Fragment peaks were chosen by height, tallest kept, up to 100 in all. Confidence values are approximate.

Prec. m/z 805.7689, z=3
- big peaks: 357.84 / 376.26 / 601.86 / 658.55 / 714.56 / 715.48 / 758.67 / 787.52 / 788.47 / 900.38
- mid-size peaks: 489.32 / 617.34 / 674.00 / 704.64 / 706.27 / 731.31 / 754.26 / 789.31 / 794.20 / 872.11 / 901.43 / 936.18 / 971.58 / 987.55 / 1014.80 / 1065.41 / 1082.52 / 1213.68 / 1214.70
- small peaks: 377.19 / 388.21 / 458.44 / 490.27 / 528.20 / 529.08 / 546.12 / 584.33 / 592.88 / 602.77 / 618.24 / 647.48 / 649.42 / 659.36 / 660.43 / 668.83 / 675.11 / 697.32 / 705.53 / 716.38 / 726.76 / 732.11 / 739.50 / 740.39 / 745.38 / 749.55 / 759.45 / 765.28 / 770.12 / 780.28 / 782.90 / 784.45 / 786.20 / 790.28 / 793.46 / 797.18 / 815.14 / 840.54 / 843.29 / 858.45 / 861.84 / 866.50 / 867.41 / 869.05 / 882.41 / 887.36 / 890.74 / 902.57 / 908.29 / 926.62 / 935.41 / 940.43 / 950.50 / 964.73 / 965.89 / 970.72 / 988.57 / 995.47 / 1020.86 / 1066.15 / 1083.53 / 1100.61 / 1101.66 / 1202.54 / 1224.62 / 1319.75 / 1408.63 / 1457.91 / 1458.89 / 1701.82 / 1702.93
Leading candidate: (+42.01)-MITSAAGIISLLDEDEPQLK(+229.16)
Confidence: 0.99
Alternative assignments: nothing close
Calculated mass: 2414.2817 Da | Share of listed intensity explained: 48% | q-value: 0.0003 | Protein match: 26S proteasome non-ATPase regulatory subunit 1 (PSMD1, Q99460) | Order not fixed by the main ion series: M1-I2, S4-A5, A6-I8, D13-E14, D15-E16, P17-Q18
Fragment ions: [(357.84, "y4²⁺"), (376.26, "y1"), (377.19, "y1 iso1"), (388.21, "b3"), (489.32, "y2"), (490.27, "y2 iso1"), (528.20, "b5-H2O"), (546.12, "b5"), (601.86, "y8²⁺"), (617.34, "y3 or b6"), (658.55, "y9²⁺"), (697.32, "y4-NH3"), (714.56, "y4"), (715.48, "y4 iso1"), (749.55, "y11-H2O²⁺"), (758.67, "y11²⁺"), (815.14, "y12²⁺"), (882.41, "b9-H2O"), (926.62, "y15-H2O²⁺"), (935.41, "y15²⁺"), (940.43, "y6-H2O"), (987.55, "b10"), (1014.80, "y17²⁺"), (1020.86, "b19²⁺"), (1065.41, "y18²⁺"), (1100.61, "b11"), (1202.54, "y8"), (1213.68, "b12"), (1214.70, "b12 iso1"), (1457.91, "b14"), (1458.89, "b14 iso1"), (1701.82, "b16"), (1702.93, "b16 iso1")]

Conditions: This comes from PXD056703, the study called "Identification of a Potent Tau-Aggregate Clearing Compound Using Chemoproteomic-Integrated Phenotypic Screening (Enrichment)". Species sampled: Homo sapiens. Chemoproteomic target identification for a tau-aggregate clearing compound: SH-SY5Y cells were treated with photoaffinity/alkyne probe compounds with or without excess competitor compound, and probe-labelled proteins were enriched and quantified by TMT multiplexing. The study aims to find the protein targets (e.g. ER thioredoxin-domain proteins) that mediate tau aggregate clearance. Recorded for this sample: strain: SH-SY5Y; material: cell lysate; extract: streptavidin enrichment of probe-labelled proteins. enzyme=trypsin. Acquisition details: instrument Orbitrap Fusion Lumos, fragmentation CID. MS2 resolution: low (0.5 m/z tolerance).